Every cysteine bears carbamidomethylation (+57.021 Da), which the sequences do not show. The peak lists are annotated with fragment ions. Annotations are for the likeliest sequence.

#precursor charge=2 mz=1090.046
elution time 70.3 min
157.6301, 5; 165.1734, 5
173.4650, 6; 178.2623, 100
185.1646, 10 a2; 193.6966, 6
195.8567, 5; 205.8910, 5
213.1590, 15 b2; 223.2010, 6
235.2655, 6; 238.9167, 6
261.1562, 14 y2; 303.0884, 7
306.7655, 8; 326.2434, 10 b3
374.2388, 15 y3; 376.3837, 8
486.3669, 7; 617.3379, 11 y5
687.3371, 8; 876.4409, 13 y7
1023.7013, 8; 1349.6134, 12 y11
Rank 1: VLLFQTQSQEEMQGWINK, high, 90%
Modifications: none | Chemical formula: C97H151N25O30S | Calculated mass: 2178.0779 Da | Share of listed intensity explained: 33% | Bond coverage: 7 of 17 | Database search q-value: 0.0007 | Residues the ladder does not order: V1-L2, F4-Q7, S8-E11, M12-Q13, G14-W15, N17-K18

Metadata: Baboons were injected in the striatum with small or large alpha-synuclein proteopathic seeds purified from Parkinson's disease brains to study prion-like spreading in primates. Proteomics of the putamen (local) and entorhinal cortex (distant) was performed to assess temporal and spatial responses to seed injection. Recorded for this sample: organism: Papio (baboon). Digestion was done with trypsin. Setup: Orbitrap Fusion Lumos, HCD.